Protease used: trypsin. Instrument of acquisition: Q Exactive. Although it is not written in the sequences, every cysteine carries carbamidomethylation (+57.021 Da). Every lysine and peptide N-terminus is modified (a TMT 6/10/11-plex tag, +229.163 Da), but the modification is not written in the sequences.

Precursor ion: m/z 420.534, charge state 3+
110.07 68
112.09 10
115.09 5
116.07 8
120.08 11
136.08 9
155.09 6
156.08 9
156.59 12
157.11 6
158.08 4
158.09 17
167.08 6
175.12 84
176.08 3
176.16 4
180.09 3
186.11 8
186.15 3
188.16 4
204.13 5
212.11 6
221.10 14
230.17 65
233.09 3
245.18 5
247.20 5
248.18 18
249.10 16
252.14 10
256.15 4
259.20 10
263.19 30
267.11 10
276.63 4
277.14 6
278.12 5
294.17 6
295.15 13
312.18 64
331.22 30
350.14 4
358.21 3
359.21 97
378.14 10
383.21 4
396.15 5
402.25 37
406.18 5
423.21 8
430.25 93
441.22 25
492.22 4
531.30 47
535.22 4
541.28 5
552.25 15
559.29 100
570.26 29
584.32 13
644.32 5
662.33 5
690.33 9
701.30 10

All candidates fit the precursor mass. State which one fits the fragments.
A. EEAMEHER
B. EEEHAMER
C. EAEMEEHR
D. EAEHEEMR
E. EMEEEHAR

Which one? C, EAEMEEHR. b and y ions that find a matching peak: 7 for A, 2 for B, 10 for C, 5 for D and 3 for E.

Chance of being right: 99%
Peak labels: 110.07 = immonium H | 112.09 = immonium R-NH3 | 156.59 = y2++ | 157.11 = y1-H2O | 158.09 = y1-NH3 | 175.12 = y1 | 212.11 = y3-H2O++ | 230.17 = cleaved tag | 249.10 = int. EH-H2O | 267.11 = int. EH | 276.63 = y4-H2O++ | 294.17 = y2-H2O | 295.15 = y2-NH3 | 312.18 = y2 | 331.22 = a1 | 359.21 = b1 | 378.14 = int. EEH-H2O | 396.15 = int. EEH | 402.25 = a2 | 423.21 = y3-H2O | 430.25 = b2 | 441.22 = y3 | 531.30 = a3 | 541.28 = b3-H2O | 552.25 = y4-H2O | 559.29 = b3 | 570.26 = y4 | 662.33 = a4 | 690.33 = b4 | 701.30 = y5